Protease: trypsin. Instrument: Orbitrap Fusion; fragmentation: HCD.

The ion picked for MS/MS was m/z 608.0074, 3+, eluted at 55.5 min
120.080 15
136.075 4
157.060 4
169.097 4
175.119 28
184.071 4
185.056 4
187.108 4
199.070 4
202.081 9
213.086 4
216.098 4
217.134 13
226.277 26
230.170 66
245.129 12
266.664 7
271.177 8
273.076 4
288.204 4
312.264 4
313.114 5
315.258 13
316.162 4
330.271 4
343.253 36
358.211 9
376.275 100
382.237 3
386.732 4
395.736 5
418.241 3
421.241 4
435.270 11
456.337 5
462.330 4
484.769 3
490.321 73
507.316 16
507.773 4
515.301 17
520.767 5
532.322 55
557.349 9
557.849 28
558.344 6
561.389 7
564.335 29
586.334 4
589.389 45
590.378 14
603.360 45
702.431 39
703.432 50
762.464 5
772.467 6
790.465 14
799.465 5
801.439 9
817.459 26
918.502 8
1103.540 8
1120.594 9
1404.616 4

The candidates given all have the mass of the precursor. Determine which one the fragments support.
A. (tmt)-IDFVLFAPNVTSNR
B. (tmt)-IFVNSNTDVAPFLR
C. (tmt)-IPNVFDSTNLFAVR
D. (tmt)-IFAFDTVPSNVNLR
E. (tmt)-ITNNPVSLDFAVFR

B
The number of matched b and y ions is 2 for A, 14 for B, 2 for C, 4 for D and 3 for E.

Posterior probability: 99%
Annotation:
y1: 175.119
y2: 288.204
y3: 435.270
y4: 532.322
y4^2: 266.664
y5: 603.360
y6: 702.431
y7: 817.459
y8: 918.502
b1: 343.253
b2: 490.321
b3: 589.389
b4: 703.432
b5: 790.465
y2-NH3: 271.177
y3-NH3: 418.241
y4-NH3: 515.301
y5-NH3: 586.334
y9-H2O^2: 507.773
a1: 315.258
a2: 462.330
internal-AP: 169.097
internal-NS-H2O: 184.071
internal-NS: 202.081
internal-NT: 216.098
internal-PF-CO: 217.134
internal-PF: 245.129
internal-APF: 316.162
internal-PFL: 358.211
Imm-F: 120.080
whole tag: 230.170